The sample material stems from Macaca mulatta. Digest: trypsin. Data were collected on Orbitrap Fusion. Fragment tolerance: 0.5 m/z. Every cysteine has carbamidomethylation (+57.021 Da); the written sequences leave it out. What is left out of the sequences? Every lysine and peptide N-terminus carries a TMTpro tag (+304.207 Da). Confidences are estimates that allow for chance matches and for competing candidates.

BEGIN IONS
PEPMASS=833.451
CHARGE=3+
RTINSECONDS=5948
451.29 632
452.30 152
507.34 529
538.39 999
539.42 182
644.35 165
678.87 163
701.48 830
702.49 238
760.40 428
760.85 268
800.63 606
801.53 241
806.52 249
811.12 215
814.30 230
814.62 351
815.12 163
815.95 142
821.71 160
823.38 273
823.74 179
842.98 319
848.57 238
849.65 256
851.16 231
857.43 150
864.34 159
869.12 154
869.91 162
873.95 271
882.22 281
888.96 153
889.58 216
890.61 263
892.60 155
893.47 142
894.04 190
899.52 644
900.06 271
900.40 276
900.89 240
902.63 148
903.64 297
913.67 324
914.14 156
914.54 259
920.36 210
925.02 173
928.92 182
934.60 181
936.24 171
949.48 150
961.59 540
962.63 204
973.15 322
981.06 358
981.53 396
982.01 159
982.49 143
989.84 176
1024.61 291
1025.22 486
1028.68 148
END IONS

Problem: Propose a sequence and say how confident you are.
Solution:
1. TTPPVLDSDGSYFLYSK: firm, 99%

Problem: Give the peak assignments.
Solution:
y(2): 538.39
y(3) or b(4): 701.48
y(13) 2+ or b(14) 2+: 899.52
y(1): 451.29
b(5): 800.63
y(5): 961.59
b(2): 507.34
b(12)-H2O 2+: 760.40
b(15) 2+: 981.06
y(4): 814.62
b(6): 913.67
b(13) 2+: 842.98
b(16) 2+: 1024.61
b(5) 13C: 801.53
y(5) 13C: 962.63
y(2) 13C: 539.42
b(10) 2+: 644.35
y(1) 13C: 452.30
b(7): 1028.68

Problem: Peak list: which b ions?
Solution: b2, b5, b6, b7, b10, b13, b15 and b16.

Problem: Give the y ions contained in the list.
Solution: y1, y2, y4 and y5.